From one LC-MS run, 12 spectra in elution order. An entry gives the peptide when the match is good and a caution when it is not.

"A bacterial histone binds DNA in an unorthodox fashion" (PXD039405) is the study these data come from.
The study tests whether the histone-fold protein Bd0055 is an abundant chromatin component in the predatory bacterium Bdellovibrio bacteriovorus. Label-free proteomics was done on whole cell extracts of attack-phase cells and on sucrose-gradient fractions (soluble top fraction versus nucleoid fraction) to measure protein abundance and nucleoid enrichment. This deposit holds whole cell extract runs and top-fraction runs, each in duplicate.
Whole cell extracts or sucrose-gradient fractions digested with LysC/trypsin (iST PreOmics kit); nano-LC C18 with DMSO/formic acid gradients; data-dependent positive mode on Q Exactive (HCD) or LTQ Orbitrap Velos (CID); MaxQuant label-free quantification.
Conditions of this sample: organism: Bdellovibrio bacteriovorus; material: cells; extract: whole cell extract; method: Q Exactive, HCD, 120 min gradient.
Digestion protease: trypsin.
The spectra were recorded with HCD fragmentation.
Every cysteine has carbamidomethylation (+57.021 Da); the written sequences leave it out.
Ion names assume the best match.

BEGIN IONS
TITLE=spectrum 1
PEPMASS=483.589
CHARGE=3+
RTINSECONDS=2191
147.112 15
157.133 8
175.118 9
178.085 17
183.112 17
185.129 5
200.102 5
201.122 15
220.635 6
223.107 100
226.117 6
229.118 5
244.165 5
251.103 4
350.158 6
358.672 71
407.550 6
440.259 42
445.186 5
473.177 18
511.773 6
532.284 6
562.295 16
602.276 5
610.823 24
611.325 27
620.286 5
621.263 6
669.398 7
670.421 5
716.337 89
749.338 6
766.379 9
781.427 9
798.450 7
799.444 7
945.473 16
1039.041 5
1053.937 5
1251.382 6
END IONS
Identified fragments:
175.118	y1
440.259	y4
220.635	y4²⁺
669.398	y6
798.450	y7
511.773	y9²⁺
562.295	y10²⁺
610.823	y11²⁺
407.550	y11³⁺
229.118	b2
781.427	y7-NH3
201.122	a2
611.325	y11²⁺+i
Peptide: LDPTSHETKPPAR - 99%

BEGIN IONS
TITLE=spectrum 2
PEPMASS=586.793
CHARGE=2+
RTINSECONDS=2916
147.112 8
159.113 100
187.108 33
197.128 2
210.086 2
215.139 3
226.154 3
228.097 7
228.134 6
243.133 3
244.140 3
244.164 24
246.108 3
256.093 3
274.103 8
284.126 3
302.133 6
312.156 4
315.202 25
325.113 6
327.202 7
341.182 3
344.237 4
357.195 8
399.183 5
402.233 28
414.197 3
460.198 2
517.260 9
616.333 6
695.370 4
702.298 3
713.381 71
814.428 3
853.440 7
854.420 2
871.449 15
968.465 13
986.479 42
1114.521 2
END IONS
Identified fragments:
147.112	y1
315.202	y3
402.233	y4
517.260	y5
616.333	y6
713.381	y7
357.195	y7²⁺
814.428	y8
871.449	y9
986.479	y10
187.108	b2
302.133	b3
460.198	b5
695.370	y7-H2O
853.440	y9-H2O
854.420	y9-NH3
968.465	y10-H2O
284.126	b3-H2O
159.113	a2
197.128	internal PV
256.093	internal DGT-H2O
274.103	internal DGT
312.156	internal PVD
Peptide: SVDGTPVDSPAK - 98%

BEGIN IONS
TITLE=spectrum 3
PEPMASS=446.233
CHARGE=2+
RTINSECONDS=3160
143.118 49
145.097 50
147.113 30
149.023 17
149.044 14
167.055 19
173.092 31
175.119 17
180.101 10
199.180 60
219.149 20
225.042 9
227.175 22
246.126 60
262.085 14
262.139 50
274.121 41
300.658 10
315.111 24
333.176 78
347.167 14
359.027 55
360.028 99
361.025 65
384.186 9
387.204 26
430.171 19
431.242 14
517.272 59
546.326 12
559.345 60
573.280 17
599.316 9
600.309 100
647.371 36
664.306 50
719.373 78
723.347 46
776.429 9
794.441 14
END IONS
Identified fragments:
147.113	y1
262.139	y2
333.176	y3
559.345	y5
719.373	y6
173.092	b2
315.111	b3-H2O
145.097	a2
387.204	internal CIL
Peptide: ATCILADK - 50% or ATCLLADK - 50%
The I/L forms fit the peaks equally well.

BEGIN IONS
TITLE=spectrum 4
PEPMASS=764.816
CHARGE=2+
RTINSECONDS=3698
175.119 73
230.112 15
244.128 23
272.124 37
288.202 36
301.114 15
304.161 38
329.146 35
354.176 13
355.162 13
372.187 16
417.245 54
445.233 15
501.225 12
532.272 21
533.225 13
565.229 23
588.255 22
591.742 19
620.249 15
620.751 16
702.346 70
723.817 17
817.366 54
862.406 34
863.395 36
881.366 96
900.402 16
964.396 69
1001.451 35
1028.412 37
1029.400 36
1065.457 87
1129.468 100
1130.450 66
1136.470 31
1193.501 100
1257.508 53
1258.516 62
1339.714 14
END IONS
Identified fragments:
175.119	y1
304.161	y2
417.245	y3
532.272	y4
881.366	y7
565.229	y9²⁺
1257.508	y11
272.124	b3
329.146	b4
501.225	b6
702.346	y6-CH4SO
817.366	y7-CH4SO
1065.457	y9-CH4SO
591.742	y10-H2O²⁺
620.249	y11-H2O²⁺
244.128	a3
230.112	internal GAT
620.751	y11-H2O²⁺+i
1258.516	y11+i
Peptide: DGVGATM(ox)DSM(ox)DLER - 99%

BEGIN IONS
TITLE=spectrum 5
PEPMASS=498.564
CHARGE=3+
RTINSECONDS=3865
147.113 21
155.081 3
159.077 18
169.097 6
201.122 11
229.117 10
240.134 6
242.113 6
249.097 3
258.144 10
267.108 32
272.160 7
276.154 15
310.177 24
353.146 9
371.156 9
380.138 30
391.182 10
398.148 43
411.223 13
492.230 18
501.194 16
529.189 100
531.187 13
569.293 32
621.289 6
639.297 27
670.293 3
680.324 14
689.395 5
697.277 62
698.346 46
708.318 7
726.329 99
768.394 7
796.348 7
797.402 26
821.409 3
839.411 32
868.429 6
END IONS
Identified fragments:
147.113	y1
310.177	y2
411.223	y3
569.293	y5
797.402	y7
267.108	b2
398.148	b3
529.189	b4
697.277	b6
796.348	b7
680.324	y6-H2O
670.293	y12-NH3²⁺
249.097	b2-H2O
380.138	b3-H2O
501.194	a4
159.077	internal AS
169.097	internal PA
201.122	internal VE-CO
229.117	internal VE
Peptide: HEMMPAVEASTYK - 99%

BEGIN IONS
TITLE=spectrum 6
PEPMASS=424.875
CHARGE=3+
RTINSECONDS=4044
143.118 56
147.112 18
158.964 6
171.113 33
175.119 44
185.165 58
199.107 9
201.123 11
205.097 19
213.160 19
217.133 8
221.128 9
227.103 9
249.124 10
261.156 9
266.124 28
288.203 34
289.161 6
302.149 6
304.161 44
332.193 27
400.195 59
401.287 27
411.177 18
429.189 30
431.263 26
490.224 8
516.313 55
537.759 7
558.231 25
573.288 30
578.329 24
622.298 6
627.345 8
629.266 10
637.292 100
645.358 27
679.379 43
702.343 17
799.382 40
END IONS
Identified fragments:
175.119	y1
289.161	y2
573.288	y4
799.382	y6
400.195	y6²⁺
537.759	y9²⁺
199.107	b2
205.097	y3-NH3²⁺
171.113	a2
302.149	internal PFG
Peptide: TPFGAPEFHNR - 99%
Probably mixed in: GITFVAGGK, charge 2, m/z 425.25; its peaks: y1 147.112, y3 261.156, y4 332.193, y5 431.263, y6 578.329, y7 679.379

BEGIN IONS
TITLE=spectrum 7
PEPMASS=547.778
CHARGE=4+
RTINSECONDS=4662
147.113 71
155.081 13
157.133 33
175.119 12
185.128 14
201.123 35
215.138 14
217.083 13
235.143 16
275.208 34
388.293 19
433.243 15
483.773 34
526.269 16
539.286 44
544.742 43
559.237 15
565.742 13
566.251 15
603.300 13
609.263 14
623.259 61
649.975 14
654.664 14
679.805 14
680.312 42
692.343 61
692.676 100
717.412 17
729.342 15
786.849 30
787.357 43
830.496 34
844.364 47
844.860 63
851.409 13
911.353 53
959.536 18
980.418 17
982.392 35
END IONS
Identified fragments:
147.113	y1
275.208	y2
388.293	y3
717.412	y6
830.496	y7
959.536	y8
692.343	y17³⁺
679.805	b11²⁺
201.123	a2
692.676	y17³⁺+i
Peptide: IDEENRFSTHELVDDLKK - 90%

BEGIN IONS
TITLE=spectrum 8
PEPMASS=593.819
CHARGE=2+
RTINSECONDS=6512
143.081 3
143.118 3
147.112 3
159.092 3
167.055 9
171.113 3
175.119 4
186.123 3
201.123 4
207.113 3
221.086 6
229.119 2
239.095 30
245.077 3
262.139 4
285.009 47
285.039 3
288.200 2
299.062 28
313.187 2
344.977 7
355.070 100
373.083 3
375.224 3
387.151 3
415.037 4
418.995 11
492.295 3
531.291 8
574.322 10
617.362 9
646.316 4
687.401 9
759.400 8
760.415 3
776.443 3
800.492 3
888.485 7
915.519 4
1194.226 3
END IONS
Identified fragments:
147.112	y1
262.139	y2
375.224	y3
574.322	y5
687.401	y6
800.492	y7
915.519	y8
143.081	b2
387.151	b4
Peptide: AAEDLLAQIDK - 90%

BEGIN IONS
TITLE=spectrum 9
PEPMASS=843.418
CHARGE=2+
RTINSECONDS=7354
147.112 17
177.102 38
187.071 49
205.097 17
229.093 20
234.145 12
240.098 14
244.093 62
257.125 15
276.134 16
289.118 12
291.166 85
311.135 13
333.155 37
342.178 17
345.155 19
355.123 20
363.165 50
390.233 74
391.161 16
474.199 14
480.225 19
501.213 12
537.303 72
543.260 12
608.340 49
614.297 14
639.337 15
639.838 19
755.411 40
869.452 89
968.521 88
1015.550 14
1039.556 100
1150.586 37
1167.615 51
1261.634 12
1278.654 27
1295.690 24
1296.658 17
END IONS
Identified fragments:
147.112	y1
234.145	y2
291.166	y3
390.233	y4
537.303	y5
608.340	y6
755.411	y7
869.452	y8
968.521	y9
1039.556	y10
1167.615	y11
187.071	b2
244.093	b3
391.161	b4
1150.586	y11-NH3
1278.654	y12-NH3
639.337	y12-H2O²⁺
501.213	b5-H2O
363.165	a4
177.102	internal GF-CO
205.097	internal GF
257.125	internal QQ
276.134	internal FQ
333.155	internal GFQ
480.225	internal NFAF
639.838	y12-H2O²⁺+i
Peptide: GEGFQQAVNFAFVGSK - 99%

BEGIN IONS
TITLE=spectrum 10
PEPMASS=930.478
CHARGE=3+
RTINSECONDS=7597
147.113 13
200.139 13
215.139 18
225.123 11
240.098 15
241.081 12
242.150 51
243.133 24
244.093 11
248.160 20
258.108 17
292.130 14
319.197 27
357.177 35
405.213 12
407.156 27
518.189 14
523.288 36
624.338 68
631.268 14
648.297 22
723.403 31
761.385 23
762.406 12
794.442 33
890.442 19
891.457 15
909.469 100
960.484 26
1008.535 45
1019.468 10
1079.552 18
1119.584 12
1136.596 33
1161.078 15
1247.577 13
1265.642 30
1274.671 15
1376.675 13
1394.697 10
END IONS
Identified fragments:
147.113	y1
960.484	y8
1274.671	y11
243.133	b2
357.177	b3
1265.642	y21-NH3²⁺
225.123	b2-H2O
215.139	a2
Peptide: IENLYDYVYTLQSVKPNQETIMK - 60%
Probably mixed in: IQYQDIEEGSTMQEQVDAVTGFATK, charge 3, m/z 930.11; its peaks: b2 242.150, y2 248.160, y3 319.197, b3 405.213, y5 523.288, y6 624.338, b5 648.297, y7 723.403, b6 761.385, y8 794.442, y9 909.469, y10 1008.535, b8 1019.468, y11 1136.596

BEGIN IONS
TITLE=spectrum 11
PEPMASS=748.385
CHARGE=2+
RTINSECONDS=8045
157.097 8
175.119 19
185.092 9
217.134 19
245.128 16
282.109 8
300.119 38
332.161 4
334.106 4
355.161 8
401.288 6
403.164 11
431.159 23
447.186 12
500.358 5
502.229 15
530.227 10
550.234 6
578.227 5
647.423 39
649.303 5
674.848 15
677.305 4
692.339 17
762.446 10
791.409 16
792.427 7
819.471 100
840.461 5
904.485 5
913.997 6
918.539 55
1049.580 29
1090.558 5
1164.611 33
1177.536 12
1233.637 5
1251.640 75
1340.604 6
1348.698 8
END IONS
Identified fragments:
175.119	y1
401.288	y3
500.358	y4
647.423	y5
762.446	y6
819.471	y7
918.539	y8
1049.580	y9
1164.611	y10
1251.640	y11
1348.698	y12
674.848	y12²⁺
245.128	b2
332.161	b3
447.186	b4
578.227	b5
1233.637	y11-H2O
217.134	a2
550.234	a5
157.097	internal VG
185.092	internal PS
282.109	internal PSD-H2O
300.119	internal PSD
334.106	internal SDM
403.164	internal DMVG
431.159	internal PSDM
530.227	internal PSDMV
Peptide: FPSDMVGDFVLLR - 99%

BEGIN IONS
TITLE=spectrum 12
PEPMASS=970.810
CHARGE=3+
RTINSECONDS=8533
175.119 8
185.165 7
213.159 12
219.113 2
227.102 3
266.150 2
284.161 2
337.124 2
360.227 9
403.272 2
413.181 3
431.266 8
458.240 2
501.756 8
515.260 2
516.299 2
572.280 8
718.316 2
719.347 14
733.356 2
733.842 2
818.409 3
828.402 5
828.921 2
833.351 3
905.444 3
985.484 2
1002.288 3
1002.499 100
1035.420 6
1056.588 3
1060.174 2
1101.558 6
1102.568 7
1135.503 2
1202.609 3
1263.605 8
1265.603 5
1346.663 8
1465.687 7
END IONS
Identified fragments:
175.119	y1
458.240	y4
515.260	y5
572.280	y6
719.347	y7
818.409	y8
905.444	y9
1002.499	y10
501.756	y10²⁺
1101.558	y11
1202.609	y12
1346.663	y14
213.159	b2
360.227	b3
431.266	b4
1263.605	b11
1465.687	b13
985.484	y10-NH3
185.165	a2
403.272	a4
219.113	internal FA
227.102	internal PE
266.150	internal VPS-H2O
284.161	internal VPS
413.181	internal PEW
718.316	internal PEWGTF
1102.568	y11+i
Peptide: VLFAPEWGTFDMAVGSTVPSVFGGPADR - 99%